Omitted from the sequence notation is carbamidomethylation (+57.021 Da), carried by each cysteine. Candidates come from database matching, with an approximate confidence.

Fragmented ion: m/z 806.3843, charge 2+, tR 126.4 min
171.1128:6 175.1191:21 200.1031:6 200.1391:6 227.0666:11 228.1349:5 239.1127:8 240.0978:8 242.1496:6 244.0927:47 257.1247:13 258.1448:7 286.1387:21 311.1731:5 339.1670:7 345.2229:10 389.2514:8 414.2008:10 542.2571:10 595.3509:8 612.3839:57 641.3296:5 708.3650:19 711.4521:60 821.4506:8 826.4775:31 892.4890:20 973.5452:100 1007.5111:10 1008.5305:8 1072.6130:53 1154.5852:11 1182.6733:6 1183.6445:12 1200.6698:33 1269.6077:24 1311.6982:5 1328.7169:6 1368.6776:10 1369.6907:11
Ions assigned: 175.1191 is y1+; 389.2514 is y3+; 708.3650 is y6+; 821.4506 is y7+; 892.4890 is y8+; 1007.5111 is y9+; 1154.5852 is y10+; 1269.6077 is y11+; 1368.6776 is y12+; 244.0927 is b2+; 227.0666 is b2-NH3+; 242.1496 is int. ALG; 1369.6907 is y12+ M+1
Match: DQVDFDALGFDLTR
Match probability: 99%
Chemical formula: C71H106N18O25
Explained intensity: 29%
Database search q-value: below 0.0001
Organism: Cupriavidus metallidurans
Order not shown by the fragments: D1-Q2, G9-D11, L12-T13

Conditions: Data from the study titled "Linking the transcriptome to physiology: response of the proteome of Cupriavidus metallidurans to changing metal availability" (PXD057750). Species sampled: Cupriavidus metallidurans CH34. Sample conditions: medium: Tris-buffered mineral salt medium with sodium gluconate. Enzymatic digestion was performed using trypsin. The fragmentation method was HCD, and the measurements were made on Orbitrap Exploris 480.